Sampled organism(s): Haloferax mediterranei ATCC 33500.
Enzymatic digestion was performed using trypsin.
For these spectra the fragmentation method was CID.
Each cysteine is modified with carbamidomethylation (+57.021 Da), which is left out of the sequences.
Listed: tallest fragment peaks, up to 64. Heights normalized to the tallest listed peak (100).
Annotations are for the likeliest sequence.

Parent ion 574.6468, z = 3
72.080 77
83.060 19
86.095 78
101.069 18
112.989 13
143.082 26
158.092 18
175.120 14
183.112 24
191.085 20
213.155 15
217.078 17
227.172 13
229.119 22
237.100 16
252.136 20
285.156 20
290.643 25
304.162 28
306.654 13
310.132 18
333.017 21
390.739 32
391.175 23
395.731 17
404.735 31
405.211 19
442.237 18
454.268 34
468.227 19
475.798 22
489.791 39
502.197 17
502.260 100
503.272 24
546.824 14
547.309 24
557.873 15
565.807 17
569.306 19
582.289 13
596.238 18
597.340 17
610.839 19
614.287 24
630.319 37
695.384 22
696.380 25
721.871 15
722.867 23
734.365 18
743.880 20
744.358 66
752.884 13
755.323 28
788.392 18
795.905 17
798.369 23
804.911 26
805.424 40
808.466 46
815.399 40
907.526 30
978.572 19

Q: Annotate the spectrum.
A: 72.080 is imm. V, 86.095 is imm. L/I, 158.092 is y1-17, 175.120 is y1, 229.119 is b2, 285.156 is internal-VAN, 304.162 is y2, 306.654 is y5-18^2, 395.731 is b8-18^2, 404.735 is b8^2, 405.211 is y3, 442.237 is b4, 454.268 is b9^2, 489.791 is b10^2, 502.260 is y4, 610.839 is b12^2, 630.319 is y5, 695.384 is b7, 744.358 is y6, 798.369 is y7-17, 804.911 is y15^2, 808.466 is b8, 815.399 is y7, 907.526 is b9, 978.572 is b10

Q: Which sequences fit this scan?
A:
  IDGRPVGIVANQPTER | very high, 99%

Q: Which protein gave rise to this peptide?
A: Acyl-CoA carboxylase subunit beta (HFX_1513, I3R4R0), residues 381 to 396.

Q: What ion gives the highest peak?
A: The ion at m/z 502.260 is y4, corresponding to the last 4 residues (PTER), charge 1+.

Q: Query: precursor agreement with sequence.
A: The mass error is -2.0 ppm, as the calculated m/z is 574.6480.